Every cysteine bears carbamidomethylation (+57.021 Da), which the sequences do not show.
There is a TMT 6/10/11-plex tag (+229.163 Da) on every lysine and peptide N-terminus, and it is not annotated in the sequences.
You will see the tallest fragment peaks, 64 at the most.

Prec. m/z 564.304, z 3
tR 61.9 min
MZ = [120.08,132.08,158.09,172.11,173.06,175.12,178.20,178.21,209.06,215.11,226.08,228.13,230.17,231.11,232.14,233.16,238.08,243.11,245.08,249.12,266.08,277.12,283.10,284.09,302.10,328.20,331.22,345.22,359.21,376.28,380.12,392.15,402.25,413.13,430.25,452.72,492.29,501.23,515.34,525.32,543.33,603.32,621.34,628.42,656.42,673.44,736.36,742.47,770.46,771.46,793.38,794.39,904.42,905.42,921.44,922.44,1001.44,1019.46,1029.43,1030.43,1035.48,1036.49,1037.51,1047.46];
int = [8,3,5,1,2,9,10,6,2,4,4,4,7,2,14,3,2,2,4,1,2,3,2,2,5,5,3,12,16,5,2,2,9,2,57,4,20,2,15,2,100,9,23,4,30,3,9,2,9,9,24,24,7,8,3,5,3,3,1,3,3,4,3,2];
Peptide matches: {"EALLNQGDEFLGR": "99%"}
PTMs: only the fixed ones | Elemental formula: C71[13C]4H120N19[15N]O24 | Monoisotopic mass: 1689.8889 Da | Cleavages seen: 12 of 12 | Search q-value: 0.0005 | Observed mass: 1689.890 Da
Fragment ions: 543.33 is b3 | 430.25 is b2 | 656.42 is b4 | 794.39 is y7 isotope | 793.38 is y7 | 621.34 is y5 | 492.29 is y4 | 359.21 is b1 | 515.34 is a3 | 232.14 is y2 | 345.22 is y3 | 736.36 is y6 | 603.32 is y5-H2O | 771.46 is b5 isotope | 770.46 is b5 | 175.12 is y1 | 402.25 is a2 | 120.08 is imm F | 905.42 is y8-NH3 isotope | 904.42 is y8-NH3 | 230.17 is whole tag | 158.09 is y1-NH3 | 328.20 is y3-NH3 | 302.10 is internal GDE | 245.08 is internal DE | 215.11 is y2-NH3 | 628.42 is a4 | 228.13 is internal LN | 921.44 is y8 | 331.22 is a1 | 1035.48 is y9 | 277.12 is internal EF | 243.11 is internal NQ | 392.15 is internal DEF | 173.06 is internal GD | 525.32 is b3-H2O | 742.47 is a5 | 284.09 is internal GDE-H2O | 249.12 is internal EF-CO

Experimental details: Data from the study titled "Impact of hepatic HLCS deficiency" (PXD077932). Source species: Mus musculus. Proteins were cut into peptides with trypsin. Instrument and fragmentation method: Orbitrap Fusion Lumos, HCD.